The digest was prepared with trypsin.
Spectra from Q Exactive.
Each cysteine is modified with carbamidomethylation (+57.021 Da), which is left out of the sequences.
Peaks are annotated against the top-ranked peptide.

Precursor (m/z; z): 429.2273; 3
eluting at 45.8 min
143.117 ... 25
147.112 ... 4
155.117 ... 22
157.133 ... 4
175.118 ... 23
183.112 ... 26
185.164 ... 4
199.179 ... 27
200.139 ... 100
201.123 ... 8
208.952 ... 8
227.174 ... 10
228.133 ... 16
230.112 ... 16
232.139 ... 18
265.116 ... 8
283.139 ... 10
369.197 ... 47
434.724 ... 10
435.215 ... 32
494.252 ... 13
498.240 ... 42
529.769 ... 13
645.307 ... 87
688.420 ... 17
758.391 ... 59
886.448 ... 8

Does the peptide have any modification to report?
No, there is none to report.

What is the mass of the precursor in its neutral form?
By the relation M = (m/z − 1.00728) × 3, M is 1284.660 Da.

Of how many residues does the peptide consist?
Residues: 11.

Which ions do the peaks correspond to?
y1 +R = 175.118 | y2 +G = 232.139 | y3 +H = 369.197 | y4 +E = 498.240 | y5 +F = 645.307 | y6 +L = 758.391 | y7 +Q = 886.448 | y8++ +T = 494.252 | y9++ +A = 529.769 | b2 +NL = 228.133 | y7-H2O++ = 434.724 | y7-NH3++ = 435.215 | a2 = 200.139 | int(TQ) = 230.112

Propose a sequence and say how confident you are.
NLATQLFEHGR - 99%

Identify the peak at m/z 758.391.
m/z 758.391 is assigned as y6, that is, the last 6 residues (LFEHGR), charge 1+.

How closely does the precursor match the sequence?
m/z calculated: 429.2264. Resulting error: +2.0 ppm.